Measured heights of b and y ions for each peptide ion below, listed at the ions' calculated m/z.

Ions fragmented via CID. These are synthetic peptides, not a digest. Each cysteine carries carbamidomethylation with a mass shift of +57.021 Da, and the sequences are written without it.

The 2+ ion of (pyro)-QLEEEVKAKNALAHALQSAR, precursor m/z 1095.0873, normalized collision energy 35
333.188 (30) = y3
354.166 (70) = b3
461.247 (80) = y4
483.209 (120) = b4
574.331 (170) = y5
576.798 (20) = b10(2+)
612.251 (260) = b5
640.365 (30) = y12(2+)
645.368 (310) = y6
668.859 (20) = b12(2+)
675.884 (90) = y13(2+)
704.378 (20) = b13(2+)
711.320 (120) = b6
739.931 (300) = y14(2+)
772.907 (20) = b14(2+)
782.427 (640) = y7
789.465 (190) = y15(2+)
808.426 (20) = b15(2+)
839.415 (30) = b7
853.464 (810) = y8
910.452 (450) = b8
918.508 (100) = y17(2+)
928.997 (50) = b17(2+)
966.548 (400) = y9
972.513 (10) = b18(2+)
983.029 (100) = y18(2+)
1008.031 (20) = b19(2+)
1037.585 (520) = y10
1038.547 (540) = b9
1039.571 (190) = y19(2+)
1151.628 (1000) = y11
1152.589 (750) = b10
1223.627 (110) = b11
1279.723 (740) = y12
1336.711 (150) = b12
1350.760 (920) = y13
1407.748 (180) = b13
1478.855 (290) = y14
1544.807 (150) = b14
1577.923 (50) = y15
1615.844 (90) = b15
1706.966 (10) = y16
1728.928 (70) = b16
1856.986 (40) = b17
1944.019 (10) = b18

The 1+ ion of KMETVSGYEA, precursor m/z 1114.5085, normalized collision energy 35
389.185 (30) = b3
490.233 (60) = b4
526.214 (40) = y5
589.301 (250) = b5
625.283 (10) = y6
676.333 (130) = b6
726.330 (50) = y7
733.355 (140) = b7
855.373 (30) = y8
896.418 (900) = b8
986.414 (50) = y9
1025.461 (1000) = b9

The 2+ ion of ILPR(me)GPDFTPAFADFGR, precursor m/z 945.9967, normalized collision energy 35
379.209 (440) = y3
494.345 (60) = b4
506.285 (20) = b9(2+)
551.366 (20) = b5
565.273 (20) = y5
590.330 (20) = b11(2+)
663.864 (10) = b12(2+)
712.341 (20) = y6
763.446 (1000) = b7
783.378 (20) = y7
784.386 (20) = y14(2+)
830.430 (20) = b15(2+)
832.913 (100) = y15(2+)
858.941 (20) = b16(2+)
880.431 (180) = y8
889.455 (60) = y16(2+)
910.515 (60) = b8
981.479 (60) = y9
1011.562 (60) = b9
1108.615 (130) = b10
1128.547 (1000) = y10
1179.652 (40) = b11
1243.574 (20) = y11
1326.720 (30) = b12
1340.627 (60) = y12
1397.758 (220) = b13
1512.785 (570) = b14
1716.874 (30) = b16

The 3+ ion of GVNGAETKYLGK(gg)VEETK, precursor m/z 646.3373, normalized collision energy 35
248.160 (133) = y2
271.140 (50) = b3
328.162 (50) = b4
377.203 (67) = y3
379.196 (33) = b8(2+)
399.199 (83) = b5
424.230 (83) = y6(2+)
452.740 (233) = y7(2+)
460.727 (33) = b9(2+)
506.246 (167) = y4
509.282 (117) = y8(2+)
517.269 (83) = b10(2+)
528.241 (83) = b6
545.780 (83) = b11(2+)
590.814 (100) = y9(2+)
605.314 (233) = y5
629.289 (350) = b7
654.862 (117) = y10(2+)
666.849 (133) = b12(2+)
705.385 (317) = y11(2+)
716.383 (83) = b13(2+)
757.384 (67) = b8
769.907 (867) = y12(2+)
780.904 (83) = b14(2+)
805.425 (283) = y13(2+)
833.936 (700) = y14(2+)
845.426 (183) = b15(2+)
847.452 (133) = y6
890.957 (1000) = y15(2+)
895.950 (100) = b16(2+)
904.473 (433) = y7
920.447 (133) = b9
940.492 (17) = y16(2+)
1017.557 (33) = y8
1033.531 (133) = b10
1090.553 (17) = b11

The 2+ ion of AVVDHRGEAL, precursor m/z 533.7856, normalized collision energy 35
171.113 (70) = b2
203.139 (30) = y2
270.181 (50) = b3
332.182 (10) = y3
341.685 (150) = y6(2+)
368.198 (20) = b7(2+)
385.208 (60) = b4
389.203 (20) = y4
399.199 (90) = y7(2+)
432.720 (470) = b8(2+)
448.733 (1000) = y8(2+)
468.238 (550) = b9(2+)
498.267 (210) = y9(2+)
522.267 (150) = b5
545.304 (90) = y5
678.368 (70) = b6
682.363 (340) = y6
735.390 (120) = b7
797.390 (380) = y7
864.432 (40) = b8
896.458 (350) = y8
935.469 (20) = b9

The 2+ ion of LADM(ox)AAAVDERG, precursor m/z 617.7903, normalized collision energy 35
185.128 (20) = b2
232.140 (40) = y2
300.155 (40) = b3
323.661 (30) = y6(2+)
361.183 (290) = y3
394.698 (30) = y8(2+)
447.191 (80) = b4
468.216 (70) = y9(2+)
476.210 (1000) = y4
518.228 (250) = b5
525.730 (560) = y10(2+)
561.248 (70) = y11(2+)
575.278 (590) = y5
580.274 (490) = b11(2+)
589.265 (490) = b6
646.315 (760) = y6
660.302 (370) = b7
717.353 (560) = y7
759.371 (640) = b8
788.390 (210) = y8
874.398 (150) = b9
935.425 (90) = y9
1003.440 (50) = b10
1050.452 (150) = y10

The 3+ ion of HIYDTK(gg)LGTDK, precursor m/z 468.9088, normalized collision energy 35
147.113 (30) = y1
251.150 (150) = b2
262.140 (50) = y2
267.150 (30) = y5(2+)
363.187 (100) = y3
388.219 (160) = y6(2+)
414.214 (60) = b3
420.209 (890) = y4
436.717 (230) = b6(2+)
438.743 (530) = y7(2+)
493.259 (200) = b7(2+)
521.769 (30) = b8(2+)
529.241 (530) = b4
533.293 (1000) = y5
572.293 (60) = b9(2+)
577.788 (130) = y9(2+)
629.807 (220) = b10(2+)
630.288 (450) = b5
634.330 (60) = y10(2+)
775.431 (30) = y6
872.426 (20) = b6

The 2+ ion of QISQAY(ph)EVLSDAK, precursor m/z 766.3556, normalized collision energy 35
218.150 (30) = y2
242.150 (50) = b2
316.684 (40) = y6(2+)
329.182 (40) = b3
333.177 (80) = y3
381.206 (30) = y7(2+)
420.209 (520) = y4
457.241 (80) = b4
502.720 (70) = y8(2+)
528.278 (70) = b5
533.293 (260) = y5
538.239 (50) = y9(2+)
602.268 (430) = y10(2+)
632.361 (160) = y6
645.784 (690) = y11(2+)
702.326 (1000) = y12(2+)
771.307 (40) = b6
900.350 (170) = b7
999.418 (80) = b8
1004.434 (290) = y8
1075.471 (350) = y9
1112.502 (130) = b9
1199.534 (30) = b10
1203.529 (20) = y10
1290.561 (230) = y11
1314.561 (20) = b11
1385.599 (90) = b12
1403.645 (10) = y12

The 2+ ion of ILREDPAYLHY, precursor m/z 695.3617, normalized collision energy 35
319.140 (300) = y2
383.277 (20) = b3
432.224 (80) = y3
479.753 (90) = b8(2+)
512.319 (20) = b4
536.295 (70) = b9(2+)
582.278 (170) = y9(2+)
595.287 (70) = y4
604.825 (520) = b10(2+)
627.346 (1000) = b5
638.820 (20) = y10(2+)
666.325 (30) = y5
763.377 (570) = y6
795.436 (90) = b7
958.499 (290) = b8
1071.583 (940) = b9

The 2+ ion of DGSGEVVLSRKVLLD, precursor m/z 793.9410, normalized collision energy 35
360.213 (20) = y3
446.152 (70) = b5
459.281 (30) = y4
472.300 (20) = y8(2+)
500.757 (20) = b10(2+)
545.220 (100) = b6
564.804 (20) = b11(2+)
571.369 (80) = y10(2+)
587.376 (60) = y5
614.338 (370) = b12(2+)
635.890 (30) = y11(2+)
644.289 (120) = b7
664.401 (80) = y12(2+)
670.880 (190) = b13(2+)
707.917 (110) = y13(2+)
727.422 (280) = b14(2+)
736.428 (1000) = y14(2+)
743.477 (90) = y6
757.373 (210) = b8
830.509 (160) = y7
844.405 (40) = b9
943.594 (190) = y8
1000.506 (100) = b10
1042.662 (170) = y9
1128.601 (100) = b11
1141.730 (80) = y10
1227.669 (90) = b12

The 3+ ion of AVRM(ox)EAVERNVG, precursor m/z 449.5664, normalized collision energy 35
171.113 (40) = b2
175.108 (20) = y2
287.651 (30) = y5(2+)
289.151 (10) = y3
302.150 (80) = b5(2+)
327.214 (30) = b3
337.185 (1000) = y6(2+)
387.202 (400) = b7(2+)
445.252 (20) = y4
474.249 (20) = b4
510.743 (10) = y9(2+)
529.774 (80) = b9(2+)
574.294 (870) = y5
586.796 (730) = b10(2+)
588.793 (350) = y10(2+)
603.292 (80) = b5
636.330 (450) = b11(2+)
638.327 (20) = y11(2+)
673.363 (600) = y6
674.329 (610) = b6
744.400 (30) = y7
773.397 (40) = b7

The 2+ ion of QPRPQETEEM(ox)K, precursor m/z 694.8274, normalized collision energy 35
226.119 (30) = b2
294.148 (320) = y2
382.220 (20) = b3
423.191 (80) = y3
483.736 (70) = b8(2+)
548.257 (90) = b9(2+)
552.233 (50) = y4
582.272 (10) = y9(2+)
607.331 (140) = b5
621.775 (100) = b10(2+)
630.798 (1000) = y10(2+)
653.281 (470) = y5
736.374 (350) = b6
782.324 (50) = y6
837.421 (150) = b7
966.464 (500) = b8
1007.435 (50) = y8
1095.506 (920) = b9
1242.542 (110) = b10
1260.589 (40) = y10

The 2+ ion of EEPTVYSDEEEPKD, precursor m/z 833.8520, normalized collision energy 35
359.193 (110) = y3
488.235 (130) = y4
556.261 (60) = b5
605.759 (20) = y10(2+)
617.278 (40) = y5
704.809 (1000) = y12(2+)
719.325 (50) = b6
746.320 (30) = y6
767.333 (20) = b13(2+)
769.331 (60) = y13(2+)
806.357 (30) = b7
861.347 (40) = y7
921.384 (30) = b8
948.379 (230) = y8
1050.426 (30) = b9
1111.443 (450) = y9
1179.469 (60) = b10
1210.511 (50) = y10
1308.511 (90) = b11
1311.559 (20) = y11
1408.611 (80) = y12

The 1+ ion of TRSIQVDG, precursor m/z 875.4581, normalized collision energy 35
458.272 (10) = b4
586.331 (20) = b5
685.399 (40) = b6
800.426 (1000) = b7